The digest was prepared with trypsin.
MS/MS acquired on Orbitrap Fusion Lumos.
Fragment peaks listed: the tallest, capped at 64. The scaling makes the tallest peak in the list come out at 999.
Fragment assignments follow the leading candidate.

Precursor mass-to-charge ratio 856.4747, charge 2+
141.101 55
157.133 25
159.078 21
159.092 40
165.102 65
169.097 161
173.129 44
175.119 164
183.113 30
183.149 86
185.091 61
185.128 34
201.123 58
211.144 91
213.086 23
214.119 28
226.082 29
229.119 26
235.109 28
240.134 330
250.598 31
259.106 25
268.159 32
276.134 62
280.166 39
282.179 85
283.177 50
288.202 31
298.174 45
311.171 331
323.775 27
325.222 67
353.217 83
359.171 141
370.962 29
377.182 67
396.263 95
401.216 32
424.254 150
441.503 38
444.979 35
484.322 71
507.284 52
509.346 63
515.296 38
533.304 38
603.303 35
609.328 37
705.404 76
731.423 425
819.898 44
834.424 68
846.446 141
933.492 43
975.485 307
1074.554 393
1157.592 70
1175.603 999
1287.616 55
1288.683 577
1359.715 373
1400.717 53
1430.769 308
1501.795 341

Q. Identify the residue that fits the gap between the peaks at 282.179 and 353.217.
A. gap=71.038; residue=alanine (A); residue mass=71.037

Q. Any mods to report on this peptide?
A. The answer is no.

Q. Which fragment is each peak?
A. y10 at 1175.603, y11 at 1288.683, y6 at 731.423, y9 at 1074.554, y12 at 1359.715, y14 at 1501.795, int PAAA at 311.171, int PAA at 240.134, y13 at 1430.769, y8 at 975.485, y1 at 175.119, int PA at 169.097, b5 at 424.254, y7 at 846.446, b2 at 211.144, a2 at 183.149, b3 at 282.179, b4 at 353.217, y10-H2O at 1157.592, a4 at 325.222, int TV at 201.123, int PA-CO at 141.101, int TV-CO at 173.129, y4-NH3 at 515.296, int AL at 185.128, y2 at 288.202, int TV-H2O at 183.113, int AAA at 214.119, int VE at 229.119, int AL-CO at 157.133

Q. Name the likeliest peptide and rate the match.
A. IPAAALTVEDAQMLLR [near certain, 99%]